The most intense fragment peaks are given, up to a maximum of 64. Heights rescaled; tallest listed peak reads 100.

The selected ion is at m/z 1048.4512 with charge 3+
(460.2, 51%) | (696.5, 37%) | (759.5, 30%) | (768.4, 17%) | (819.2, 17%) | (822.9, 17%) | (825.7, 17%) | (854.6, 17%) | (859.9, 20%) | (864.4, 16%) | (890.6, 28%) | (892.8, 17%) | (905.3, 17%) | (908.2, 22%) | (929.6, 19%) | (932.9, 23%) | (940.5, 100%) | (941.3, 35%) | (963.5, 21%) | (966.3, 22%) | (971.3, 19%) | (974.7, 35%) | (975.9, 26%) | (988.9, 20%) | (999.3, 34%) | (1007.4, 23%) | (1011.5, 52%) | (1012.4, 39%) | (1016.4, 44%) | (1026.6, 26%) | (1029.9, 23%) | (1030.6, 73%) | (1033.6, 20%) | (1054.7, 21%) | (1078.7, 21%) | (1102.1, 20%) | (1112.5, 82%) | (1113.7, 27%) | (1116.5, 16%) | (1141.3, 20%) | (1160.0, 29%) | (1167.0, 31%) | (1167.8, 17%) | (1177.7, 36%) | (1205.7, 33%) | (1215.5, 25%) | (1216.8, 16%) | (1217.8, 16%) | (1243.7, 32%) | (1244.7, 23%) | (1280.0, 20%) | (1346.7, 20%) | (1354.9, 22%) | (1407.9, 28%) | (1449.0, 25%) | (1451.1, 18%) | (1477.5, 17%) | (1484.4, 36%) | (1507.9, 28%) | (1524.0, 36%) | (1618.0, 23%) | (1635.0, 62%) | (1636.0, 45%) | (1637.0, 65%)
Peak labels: {"696.5": "y5+", "940.5": "y7+", "1011.5": "y8+", "1112.5": "y9+", "1243.7": "y10+", "932.9": "y15++", "768.4": "b7+", "1078.7": "b10+", "1177.7": "b11+", "1016.4": "b18++", "1102.1": "b20++", "941.3": "y7+ isotope", "1012.4": "y8+ isotope", "1113.7": "y9+ isotope", "1244.7": "y10+ isotope"}
Possible identities:
1. VDHTDAENPVVTDEITYMTADEEDNYR via the M+1 peak 70%
2. VDHTDAEN(deam)PVVTDEITYMTADEEDNYR 5%
The 1 Da shift has two readings: isotope or deamidation.
Measured neutral mass: 3142.332 Da (M+1 peak)

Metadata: Protein digestion was performed with trypsin. Fragmented by CID. Low-resolution MS/MS; allow 0.5 m/z on fragment masses.